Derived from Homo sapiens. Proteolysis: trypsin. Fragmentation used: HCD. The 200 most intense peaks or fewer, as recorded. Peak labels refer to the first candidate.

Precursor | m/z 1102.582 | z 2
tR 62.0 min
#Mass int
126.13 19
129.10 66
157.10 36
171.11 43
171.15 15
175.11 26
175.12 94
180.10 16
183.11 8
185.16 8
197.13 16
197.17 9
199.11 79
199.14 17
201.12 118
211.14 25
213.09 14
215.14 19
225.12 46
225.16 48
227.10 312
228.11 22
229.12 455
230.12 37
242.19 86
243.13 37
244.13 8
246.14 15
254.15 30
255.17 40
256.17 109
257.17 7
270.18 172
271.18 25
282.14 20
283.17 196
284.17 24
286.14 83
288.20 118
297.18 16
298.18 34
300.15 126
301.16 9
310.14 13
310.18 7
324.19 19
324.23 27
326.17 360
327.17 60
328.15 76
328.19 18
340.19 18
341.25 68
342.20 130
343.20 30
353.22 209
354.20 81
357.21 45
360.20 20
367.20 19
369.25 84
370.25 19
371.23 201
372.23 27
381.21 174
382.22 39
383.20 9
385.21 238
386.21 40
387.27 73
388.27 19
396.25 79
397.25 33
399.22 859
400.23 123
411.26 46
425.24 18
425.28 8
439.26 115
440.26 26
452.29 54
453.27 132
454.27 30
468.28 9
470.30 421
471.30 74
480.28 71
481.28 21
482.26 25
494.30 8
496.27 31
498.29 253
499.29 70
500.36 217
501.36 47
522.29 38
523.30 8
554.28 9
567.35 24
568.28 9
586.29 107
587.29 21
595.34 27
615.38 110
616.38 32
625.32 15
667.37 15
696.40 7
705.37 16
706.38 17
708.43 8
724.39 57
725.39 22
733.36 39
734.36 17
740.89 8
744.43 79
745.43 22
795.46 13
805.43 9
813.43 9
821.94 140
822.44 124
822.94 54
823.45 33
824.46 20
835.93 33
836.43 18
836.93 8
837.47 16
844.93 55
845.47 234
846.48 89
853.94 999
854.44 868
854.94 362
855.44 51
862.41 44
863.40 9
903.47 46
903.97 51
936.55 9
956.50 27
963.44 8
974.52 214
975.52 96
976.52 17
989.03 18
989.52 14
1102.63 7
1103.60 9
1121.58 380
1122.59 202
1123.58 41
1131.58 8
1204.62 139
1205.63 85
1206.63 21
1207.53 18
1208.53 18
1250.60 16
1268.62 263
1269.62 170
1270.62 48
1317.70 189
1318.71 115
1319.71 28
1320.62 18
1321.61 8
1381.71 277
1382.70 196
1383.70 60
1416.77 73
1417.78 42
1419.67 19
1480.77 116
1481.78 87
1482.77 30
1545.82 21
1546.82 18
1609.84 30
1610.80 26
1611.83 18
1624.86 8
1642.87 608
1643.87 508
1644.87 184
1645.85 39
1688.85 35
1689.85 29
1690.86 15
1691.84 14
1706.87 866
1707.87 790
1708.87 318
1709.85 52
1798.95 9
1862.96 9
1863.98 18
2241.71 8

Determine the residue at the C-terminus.
That is arginine (R).

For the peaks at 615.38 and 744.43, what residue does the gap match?
Measured gap 129.05 versus residue mass 129.04: a match to glutamate (E).

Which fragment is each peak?
- 175.12: y1 +R
- 288.20: y2 +L
- 387.27: y3 +V
- 500.36: y4 +L
- 615.38: y5 +D
- 744.43: y6 +E
- 845.47: y7 +T
- 974.52: y8 +E
- 1121.58: y9 +F
- 1268.62: y10 +M[Oxidation]
- 1381.71: y11 +L
- 1480.77: y12 +V
- 740.89: y12++
- 1706.87: y14 +PE
- 853.94: y14++
- 903.47: y15++ +V
- 1862.96: y16 +G
- 229.12: b2 +VE
- 342.20: b3 +L
- 399.22: b4 +G
- 498.29: b5 +V
- 595.34: b6 +P
- 724.39: b7 +E
- 936.55: b9 +VL
- 956.50: y8-H2O
- 1204.62: y10-CH4SO
- 1250.60: y10-H2O
- 1317.70: y11-CH4SO
- 1416.77: y12-CH4SO
- 1545.82: y13-CH4SO
- 1642.87: y14-CH4SO
- 1688.85: y14-H2O
- 821.94: y14-CH4SO++
- 844.93: y14-H2O++
- 1798.95: y16-CH4SO
- 324.19: b3-H2O
- 381.21: b4-H2O
- 480.28: b5-H2O
- 706.38: b7-H2O
- 201.12: a2
- 371.23: a4
- 470.30: a5
- 567.35: a6
- 696.40: a7
- 129.10: int GV-CO
- 157.10: int GV
- 171.11: int LG
- 197.13: int VP
- 199.11: int PE-CO
- 215.14: int EL-CO
- 225.12: int EL-H2O
- 227.10: int PE
- 243.13: int EL
- 254.15: int GVP
- 270.18: int LGV
- 282.14: int ELG-H2O
- 300.15: int ELG
- 326.17: int VPE
- 328.19: int DLV
- 360.20: int VLM[Oxidation]
- 383.20: int GVPE
- 425.24: int VPEV
- 439.26: int PEVL
- 586.29: int PEVLM[Oxidation]
- 733.36: int PEVLM[Oxidation]F
- 228.11: int PE 13C
- 230.12: b2 13C
- 301.16: int ELG 13C
- 327.17: int VPE 13C
- 343.20: b3 13C
- 372.23: a4 13C
- 382.22: b4-H2O 13C
- 388.27: y3 13C
- 400.23: b4 13C
- 440.26: int PEVL 13C
- 471.30: a5 13C
- 481.28: b5-H2O 13C
- 499.29: b5 13C
- 501.36: y4 13C
- 587.29: int PEVLM[Oxidation] 13C
- 725.39: b7 13C
- 734.36: int PEVLM[Oxidation]F 13C
- 745.43: y6 13C
- 822.44: y14-CH4SO++ 13C
- 822.94: y14-CH4SO++ 13C2
- 846.48: y7 13C
- 854.44: y14++ 13C
- 854.94: y14++ 13C2
- 855.44: y14++ 13C3
- 903.97: y15++ 13C
- 975.52: y8 13C
- 976.52: y8 13C2
- 1122.59: y9 13C
- 1123.58: y9 13C2
- 1205.63: y10-CH4SO 13C
- 1206.63: y10-CH4SO 13C2
- 1269.62: y10 13C
- 1270.62: y10 13C2
- 1318.71: y11-CH4SO 13C
- 1319.71: y11-CH4SO 13C2
- 1382.70: y11 13C
- 1383.70: y11 13C2
- 1417.78: y12-CH4SO 13C
- 1481.78: y12 13C
- 1482.77: y12 13C2
- 1546.82: y13-CH4SO 13C
- 1643.87: y14-CH4SO 13C
- 1644.87: y14-CH4SO 13C2
- 1689.85: y14-H2O 13C
- 1690.86: y14-H2O 13C2
- 1707.87: y14 13C
- 1708.87: y14 13C2
- 1863.98: y16 13C

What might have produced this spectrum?
VELGVPEVLM[Oxidation]FETEDLVLR, high

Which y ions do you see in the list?
y1, y2, y3, y4, y5, y6, y7, y8, y9, y10, y11, y12, y14, y15 and y16.

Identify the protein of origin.
GAS2-like protein 1 (GAS2L1, Q99501), residues 112 to 130.

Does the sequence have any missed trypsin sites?
Missed sites: 0.